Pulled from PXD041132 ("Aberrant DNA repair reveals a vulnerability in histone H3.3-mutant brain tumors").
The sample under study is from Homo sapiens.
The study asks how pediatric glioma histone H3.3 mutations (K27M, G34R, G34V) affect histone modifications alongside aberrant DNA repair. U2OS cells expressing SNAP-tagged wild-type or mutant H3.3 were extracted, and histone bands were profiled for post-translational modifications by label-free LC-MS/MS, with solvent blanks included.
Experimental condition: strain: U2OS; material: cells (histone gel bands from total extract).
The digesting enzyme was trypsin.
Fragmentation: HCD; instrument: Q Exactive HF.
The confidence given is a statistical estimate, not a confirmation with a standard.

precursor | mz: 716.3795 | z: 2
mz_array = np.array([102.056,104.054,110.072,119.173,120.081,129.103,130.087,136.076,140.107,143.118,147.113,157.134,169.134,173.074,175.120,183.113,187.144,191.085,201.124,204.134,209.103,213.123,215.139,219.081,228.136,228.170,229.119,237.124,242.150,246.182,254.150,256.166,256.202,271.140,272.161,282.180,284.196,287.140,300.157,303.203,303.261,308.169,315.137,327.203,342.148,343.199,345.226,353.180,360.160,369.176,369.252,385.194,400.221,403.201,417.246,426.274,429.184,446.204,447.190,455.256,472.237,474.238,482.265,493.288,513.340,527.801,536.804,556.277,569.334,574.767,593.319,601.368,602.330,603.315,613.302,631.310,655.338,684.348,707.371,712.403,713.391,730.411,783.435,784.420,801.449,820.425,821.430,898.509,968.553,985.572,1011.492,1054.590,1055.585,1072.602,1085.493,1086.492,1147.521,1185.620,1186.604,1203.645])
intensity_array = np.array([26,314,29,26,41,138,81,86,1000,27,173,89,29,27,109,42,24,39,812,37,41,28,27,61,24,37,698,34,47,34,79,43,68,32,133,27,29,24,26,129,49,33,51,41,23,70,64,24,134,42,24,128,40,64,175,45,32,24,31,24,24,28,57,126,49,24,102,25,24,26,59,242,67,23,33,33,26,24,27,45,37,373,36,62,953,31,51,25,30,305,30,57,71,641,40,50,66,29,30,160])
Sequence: DLMSK(prop)AEK(prop)NGVK - fairly confident
Modifications: propionylation on K5 and propionylation on K8
Formula: C61H106N16O21S
Theoretical neutral mass: 1430.7439 Da
Matched intensity: 71%
Bonds covered: 10 of 11
Protein's organism: Homo sapiens
Precursor neutral mass: 1430.744 Da
Stretches of unproven order: D1-L2
Matched peaks:
m/z 801.449: y7
m/z 201.124: a2
m/z 229.119: b2
m/z 1072.602: y9
m/z 730.411: y6
m/z 104.054: Imm-M
m/z 985.572: y8
m/z 601.368: y5
m/z 417.246: y4
m/z 147.113: y1
m/z 1203.645: y10
m/z 129.103: y1-H2O
m/z 360.160: b3
m/z 272.161: int(SK(prop))
m/z 303.203: y3
m/z 385.194: int(MSK(prop)-H2O)
m/z 493.288: y8++
m/z 536.804: y9++
m/z 130.087: y1-NH3
m/z 254.150: int(SK(prop)-H2O)
m/z 1055.585: y9-NH3
m/z 343.199: int(SK(prop)A)
m/z 602.330: y10++
m/z 403.201: int(MSK(prop))
m/z 784.420: y7-NH3
m/z 219.081: int(MS)
m/z 593.319: y10-H2O++
m/z 1054.590: y9-H2O
m/z 712.403: y6-H2O
m/z 256.166: int(K(prop)A)
m/z 400.221: y4-NH3
m/z 191.085: int(MS-CO)
m/z 228.170: y2-H2O
m/z 713.391: y6-NH3
m/z 783.435: y7-H2O
m/z 246.182: y2
m/z 613.302: b5-H2O
m/z 631.310: b5
m/z 271.140: int(NGV)
m/z 429.184: b4-H2O
m/z 447.190: b4
m/z 474.238: int(MSK(prop)A)
m/z 707.371: parent-H2O++
m/z 102.056: Imm-E
m/z 556.277: b9-H2O++
m/z 527.801: y9-H2O++
m/z 569.334: int(K(prop)AEK(prop))
m/z 603.315: a5
m/z 342.148: b3-H2O